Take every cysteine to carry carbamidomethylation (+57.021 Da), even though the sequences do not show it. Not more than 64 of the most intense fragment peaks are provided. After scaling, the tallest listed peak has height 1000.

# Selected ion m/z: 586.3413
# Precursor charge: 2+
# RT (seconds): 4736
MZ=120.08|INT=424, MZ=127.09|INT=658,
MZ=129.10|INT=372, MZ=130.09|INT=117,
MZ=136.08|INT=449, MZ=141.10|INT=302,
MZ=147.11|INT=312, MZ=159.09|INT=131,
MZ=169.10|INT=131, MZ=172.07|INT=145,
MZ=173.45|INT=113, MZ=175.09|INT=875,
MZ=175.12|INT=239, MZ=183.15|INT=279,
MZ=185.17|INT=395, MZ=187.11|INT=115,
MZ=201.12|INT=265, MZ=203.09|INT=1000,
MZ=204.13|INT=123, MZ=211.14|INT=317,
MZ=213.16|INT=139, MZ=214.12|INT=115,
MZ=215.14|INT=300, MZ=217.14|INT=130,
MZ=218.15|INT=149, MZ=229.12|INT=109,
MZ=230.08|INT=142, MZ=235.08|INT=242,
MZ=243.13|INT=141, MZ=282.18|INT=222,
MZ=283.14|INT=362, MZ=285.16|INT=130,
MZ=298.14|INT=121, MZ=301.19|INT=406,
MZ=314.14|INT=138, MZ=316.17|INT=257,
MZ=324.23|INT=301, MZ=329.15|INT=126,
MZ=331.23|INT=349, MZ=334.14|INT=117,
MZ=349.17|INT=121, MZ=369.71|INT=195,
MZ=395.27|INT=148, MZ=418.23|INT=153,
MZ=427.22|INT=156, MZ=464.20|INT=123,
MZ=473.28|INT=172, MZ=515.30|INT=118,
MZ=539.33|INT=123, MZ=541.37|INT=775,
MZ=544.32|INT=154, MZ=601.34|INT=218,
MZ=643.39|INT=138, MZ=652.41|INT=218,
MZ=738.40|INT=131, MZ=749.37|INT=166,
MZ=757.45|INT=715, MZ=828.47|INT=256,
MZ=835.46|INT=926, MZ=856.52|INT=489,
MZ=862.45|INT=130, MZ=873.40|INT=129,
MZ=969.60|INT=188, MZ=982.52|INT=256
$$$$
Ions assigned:
* 147.11 = y1 +K
* 218.15 = y2 +A
* 331.23 = y3 +L
* 541.37 = y5 +PI
* 757.45 = y7 +SE
* 856.52 = y8 +V
* 969.60 = y9 +I
* 203.09 = b2 +AM
* 316.17 = b3 +I
* 129.10 = y1-H2O
* 130.09 = y1-NH3
* 201.12 = y2-NH3
* 175.09 = a2
* 314.14 = SEP internal
* 324.23 = PIL internal
* 395.27 = PILA internal
* 427.22 = SEPI internal
Candidates: {"AMIVSEPILAK": "almost certain"}
Modified residues: none
Elemental formula: C53H94N12O15S
Precursor mass error: -0.2 ppm
Precursor neutral mass: 1170.668 Da

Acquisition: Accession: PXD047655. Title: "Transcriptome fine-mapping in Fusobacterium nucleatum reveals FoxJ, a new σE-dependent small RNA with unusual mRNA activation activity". Sampled organism(s): Fusobacterium nucleatum subsp. nucleatum ATCC 23726. The sample: strain: ATCC 23726; material: cells; genome: NZ_CP028109.1. For digestion, trypsin was used. Recorded with HCD fragmentation (instrument: Orbitrap Fusion).